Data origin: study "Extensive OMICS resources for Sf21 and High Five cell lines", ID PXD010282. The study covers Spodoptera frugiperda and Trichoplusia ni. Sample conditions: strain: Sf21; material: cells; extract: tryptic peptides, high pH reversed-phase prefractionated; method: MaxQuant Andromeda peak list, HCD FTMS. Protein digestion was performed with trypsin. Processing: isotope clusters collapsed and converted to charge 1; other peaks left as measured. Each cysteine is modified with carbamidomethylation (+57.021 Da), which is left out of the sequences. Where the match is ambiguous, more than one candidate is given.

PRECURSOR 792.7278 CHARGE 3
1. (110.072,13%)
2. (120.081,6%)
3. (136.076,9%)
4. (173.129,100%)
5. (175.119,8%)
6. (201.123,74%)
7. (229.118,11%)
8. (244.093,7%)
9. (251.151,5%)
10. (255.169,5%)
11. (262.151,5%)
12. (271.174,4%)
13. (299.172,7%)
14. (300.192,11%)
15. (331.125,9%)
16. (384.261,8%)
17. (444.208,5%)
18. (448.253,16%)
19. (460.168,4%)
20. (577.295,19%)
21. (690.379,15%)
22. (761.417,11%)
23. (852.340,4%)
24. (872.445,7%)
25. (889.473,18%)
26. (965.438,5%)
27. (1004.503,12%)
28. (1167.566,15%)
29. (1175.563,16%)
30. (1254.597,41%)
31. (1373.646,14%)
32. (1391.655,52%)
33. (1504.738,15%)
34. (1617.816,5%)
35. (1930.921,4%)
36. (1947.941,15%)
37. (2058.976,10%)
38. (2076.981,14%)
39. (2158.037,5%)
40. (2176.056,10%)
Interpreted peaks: 110.072 (immonium H); 136.076 (immonium Y); 173.129 (a2); 175.119 (y1); 201.123 (b2); 229.118 (internal VE); 244.093 (internal NE); 251.151 (internal LH); 262.151 (y2); 300.192 (b3); 331.125 (internal ESN); 444.208 (internal SNEL); 448.253 (y4); 460.168 (internal ESNE); 577.295 (y5); 690.379 (y6); 761.417 (y7); 872.445 (b8); 889.473 (y8); 1004.503 (y9); 1167.566 (y10); 1254.597 (y11); 1373.646 (y12-H2O); 1391.655 (y12); 1504.738 (y13); 1617.816 (y14); 1930.921 (y17-NH3); 1947.941 (y17); 2058.976 (y18-H2O); 2076.981 (y18); 2158.037 (y19-H2O); 2176.056 (y19)
Call: SLVESNELLHSYDQAIESVSR
Probability correct: 99%
Modifications: none
Error: +0.5 ppm
Matched intensity: 91%
Bond coverage: 16 of 20
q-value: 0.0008
Order not shown by the fragments: S1-L2, S5-E7, S18-V19